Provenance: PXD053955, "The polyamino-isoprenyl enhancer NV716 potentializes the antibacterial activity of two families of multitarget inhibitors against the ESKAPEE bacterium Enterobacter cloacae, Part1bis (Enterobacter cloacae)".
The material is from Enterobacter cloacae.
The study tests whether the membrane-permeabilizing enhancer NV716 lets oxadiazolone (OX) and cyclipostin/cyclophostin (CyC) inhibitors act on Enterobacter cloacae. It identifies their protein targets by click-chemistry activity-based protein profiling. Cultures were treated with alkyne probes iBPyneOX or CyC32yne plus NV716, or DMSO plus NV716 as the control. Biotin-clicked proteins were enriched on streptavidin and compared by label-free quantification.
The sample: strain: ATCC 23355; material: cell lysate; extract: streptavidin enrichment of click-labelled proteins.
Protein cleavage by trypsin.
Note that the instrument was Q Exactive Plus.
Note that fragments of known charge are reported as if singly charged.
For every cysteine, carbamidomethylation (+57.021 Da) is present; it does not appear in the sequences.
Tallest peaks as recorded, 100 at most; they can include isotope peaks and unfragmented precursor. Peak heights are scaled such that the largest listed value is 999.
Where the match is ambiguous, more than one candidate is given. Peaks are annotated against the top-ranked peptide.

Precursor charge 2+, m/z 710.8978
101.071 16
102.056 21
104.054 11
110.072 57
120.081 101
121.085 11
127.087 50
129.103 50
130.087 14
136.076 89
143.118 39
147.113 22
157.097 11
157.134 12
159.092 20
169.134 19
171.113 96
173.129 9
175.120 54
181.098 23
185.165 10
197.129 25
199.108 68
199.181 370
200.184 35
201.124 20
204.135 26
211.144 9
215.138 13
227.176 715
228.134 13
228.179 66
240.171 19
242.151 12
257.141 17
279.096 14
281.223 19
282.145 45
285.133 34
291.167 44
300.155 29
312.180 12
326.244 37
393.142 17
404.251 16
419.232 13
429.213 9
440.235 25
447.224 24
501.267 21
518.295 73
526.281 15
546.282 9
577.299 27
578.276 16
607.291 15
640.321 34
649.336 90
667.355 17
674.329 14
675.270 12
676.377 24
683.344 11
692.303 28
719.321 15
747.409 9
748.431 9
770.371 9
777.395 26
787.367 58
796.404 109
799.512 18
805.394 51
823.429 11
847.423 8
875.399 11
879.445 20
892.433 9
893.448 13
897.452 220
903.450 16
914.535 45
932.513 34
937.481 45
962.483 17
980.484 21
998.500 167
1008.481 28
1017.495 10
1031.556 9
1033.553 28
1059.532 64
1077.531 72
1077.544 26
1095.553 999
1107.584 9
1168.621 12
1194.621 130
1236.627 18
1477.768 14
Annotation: y1 = 147.113; y2 = 204.135; y3 = 291.167; y4 = 404.251; y5 = 518.295; y6 = 649.336; y7 = 796.404; y8 = 897.452; y9 = 998.500; y10 = 1095.553; y11 = 1194.621; b2 = 227.176; b3 = 326.244; y1-H2O = 129.103; y1-NH3 = 130.087; y5-NH3 = 501.267; y8-H2O = 879.445; y9-H2O = 980.484; y10-H2O = 1077.544; a2 = 199.181; int VP-CO = 169.134; int PT-CO = 171.113; int LS-CO = 173.129; int PT-H2O = 181.098; int VP = 197.129; int PT = 199.108; int LS = 201.124; int NL = 228.134; int PTT-H2O = 282.145; int PTT = 300.155; int PTTF = 447.224; M immonium = 104.054; F immonium = 120.081; F immonium iso1 = 121.085; a2 iso1 = 200.184; b2 iso1 = 228.179
Proposed sequence: LLVPTTFMNLSGK
Probability: 99%
Modified residues: none | Calculated mass: 1419.7796 Da | Precursor error: +1.0 ppm | Intensity explained: 72% | Bond coverage: 11 of 12 | From protein: Peptidyl-tRNA hydrolase (pth, A0ABD0C163) | Residues: 61-73 | Observed mass: 1419.781 Da | Order taken from the database: none